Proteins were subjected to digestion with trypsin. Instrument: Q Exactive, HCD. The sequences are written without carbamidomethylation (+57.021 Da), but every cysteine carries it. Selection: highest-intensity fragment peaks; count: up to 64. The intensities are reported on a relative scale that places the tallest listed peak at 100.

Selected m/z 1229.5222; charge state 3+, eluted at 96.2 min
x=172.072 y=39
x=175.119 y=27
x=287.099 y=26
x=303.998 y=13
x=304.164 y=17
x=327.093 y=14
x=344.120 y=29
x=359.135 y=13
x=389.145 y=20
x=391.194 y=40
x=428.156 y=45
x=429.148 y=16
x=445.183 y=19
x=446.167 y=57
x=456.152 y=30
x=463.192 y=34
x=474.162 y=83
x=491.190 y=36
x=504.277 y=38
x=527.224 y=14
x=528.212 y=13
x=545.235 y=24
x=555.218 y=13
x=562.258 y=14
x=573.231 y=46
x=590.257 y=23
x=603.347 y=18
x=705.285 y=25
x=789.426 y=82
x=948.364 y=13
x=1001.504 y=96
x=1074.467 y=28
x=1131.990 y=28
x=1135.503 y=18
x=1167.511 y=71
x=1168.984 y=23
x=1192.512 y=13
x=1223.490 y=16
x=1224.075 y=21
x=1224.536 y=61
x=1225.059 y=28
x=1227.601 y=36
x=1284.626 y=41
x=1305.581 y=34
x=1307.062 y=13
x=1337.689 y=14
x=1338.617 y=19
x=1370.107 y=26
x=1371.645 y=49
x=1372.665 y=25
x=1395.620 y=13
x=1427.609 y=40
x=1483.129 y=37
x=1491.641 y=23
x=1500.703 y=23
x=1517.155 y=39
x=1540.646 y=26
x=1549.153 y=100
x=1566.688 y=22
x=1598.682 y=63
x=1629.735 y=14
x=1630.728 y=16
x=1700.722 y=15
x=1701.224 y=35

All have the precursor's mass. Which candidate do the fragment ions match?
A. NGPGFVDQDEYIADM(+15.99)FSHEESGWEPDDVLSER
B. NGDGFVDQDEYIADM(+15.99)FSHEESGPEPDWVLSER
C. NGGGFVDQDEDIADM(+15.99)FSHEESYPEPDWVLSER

B (NGDGFVDQDEYIADM(+15.99)FSHEESGPEPDWVLSER).

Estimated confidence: very high, 99%
Identified fragments: 175.119 y_1, 304.164 y_2, 391.194 y_3, 504.277 y_4, 603.347 y_5, 789.426 y_6, 1001.504 y_8, 1227.601 y_10, 1284.626 y_11, 1371.645 y_12, 1500.703 y_13, 1629.735 y_14, 1074.467 y_18^2, 1131.990 y_19^2, 1167.511 y_20^2, 1305.581 y_22^2, 1370.107 y_23^2, 1427.609 y_24^2, 1491.641 y_25^2, 1549.153 y_26^2, 1598.682 y_27^2, 1700.722 y_29^2, 172.072 b_2, 287.099 b_3, 344.120 b_4, 491.190 b_5, 590.257 b_6, 705.285 b_7, 948.364 b_9, 1135.503 y_20-64^2, 1395.620 y_24-64^2, 1483.129 y_25-17^2, 1517.155 y_26-64^2, 1540.646 y_26-17^2, 1566.688 y_27-64^2, 327.093 b_4-17, 474.162 b_5-17, 573.231 b_6-17, 463.192 a_5, 562.258 a_6, 528.212 EPDW internal, 1630.728 y_14 isotope, 1701.224 y_29^2 isotope